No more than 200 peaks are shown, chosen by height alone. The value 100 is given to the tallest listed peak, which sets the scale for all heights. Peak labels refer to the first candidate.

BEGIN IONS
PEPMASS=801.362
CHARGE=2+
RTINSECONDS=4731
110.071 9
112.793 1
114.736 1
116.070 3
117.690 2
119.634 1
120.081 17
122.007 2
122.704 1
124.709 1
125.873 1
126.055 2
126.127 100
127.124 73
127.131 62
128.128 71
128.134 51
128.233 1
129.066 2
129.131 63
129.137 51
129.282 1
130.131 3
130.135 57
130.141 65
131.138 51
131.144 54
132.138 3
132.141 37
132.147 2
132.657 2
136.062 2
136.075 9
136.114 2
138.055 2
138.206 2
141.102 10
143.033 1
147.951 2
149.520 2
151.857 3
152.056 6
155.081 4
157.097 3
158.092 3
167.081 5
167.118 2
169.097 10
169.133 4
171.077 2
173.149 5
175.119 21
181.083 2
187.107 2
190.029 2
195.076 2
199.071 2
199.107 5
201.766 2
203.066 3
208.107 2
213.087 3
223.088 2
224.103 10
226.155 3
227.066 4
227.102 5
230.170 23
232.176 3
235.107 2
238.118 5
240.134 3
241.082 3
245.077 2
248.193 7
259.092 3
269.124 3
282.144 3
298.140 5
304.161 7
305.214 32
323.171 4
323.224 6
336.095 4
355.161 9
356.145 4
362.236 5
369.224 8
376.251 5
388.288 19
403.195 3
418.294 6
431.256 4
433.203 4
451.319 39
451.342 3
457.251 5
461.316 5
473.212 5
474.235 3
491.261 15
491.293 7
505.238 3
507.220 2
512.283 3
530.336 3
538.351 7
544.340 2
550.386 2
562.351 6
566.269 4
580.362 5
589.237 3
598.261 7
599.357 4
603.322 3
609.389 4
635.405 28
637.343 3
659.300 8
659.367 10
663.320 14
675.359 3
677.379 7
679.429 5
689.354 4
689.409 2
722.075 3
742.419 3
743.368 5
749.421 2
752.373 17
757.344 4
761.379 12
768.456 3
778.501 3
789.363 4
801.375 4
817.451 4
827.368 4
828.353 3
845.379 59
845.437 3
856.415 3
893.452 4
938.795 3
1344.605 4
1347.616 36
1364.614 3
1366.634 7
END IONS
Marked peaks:
y(1) +R: 175.119
y(2) +E: 304.161
y(3) +E: 433.203
y(5) +PE: 659.300
y(6) +W: 845.379
b(1) +(tmtpro)-G: 362.236
b(4) +S(ph)LD: 757.344
y(1)-NH3: 158.092
y(6)-H2O: 827.368
y(6)-NH3: 828.353
b(2)-H3PO4: 431.256
b(3)-H3PO4: 544.340
b(4)-H3PO4: 659.367
precursor-H3PO4^2+: 752.373
int(PEE): 356.145
intact tag: 305.214
tag reporter: 126.127
tag reporter: 127.124
tag reporter: 127.131
tag reporter: 128.128
tag reporter: 128.134
tag reporter: 129.131
tag reporter: 129.137
tag reporter: 130.131
tag reporter: 130.135
tag reporter: 130.141
tag reporter: 131.138
tag reporter: 131.144
tag reporter: 132.138
tag reporter: 132.141
tag reporter: 132.147
Call: (tmtpro)-GS(ph)LDWPEEER (99%)
Modified residues: a TMTpro tag on the N-terminus and phosphorylation on S2 | Molecular formula: C60[13C]7H102N15[15N]2O26P | Calculated monoisotopic mass: 1600.7095 Da | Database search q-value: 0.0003 | Order taken from the database: S2-D4, P6-E7

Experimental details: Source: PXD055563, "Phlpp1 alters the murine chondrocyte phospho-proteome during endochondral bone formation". Species of origin: Mus musculus. Sample conditions: material: chondrocytes; extract: phosphopeptide enriched (Fe-NTA); fraction: 04. The sample was digested using trypsin. These spectra were measured on Orbitrap Fusion Lumos.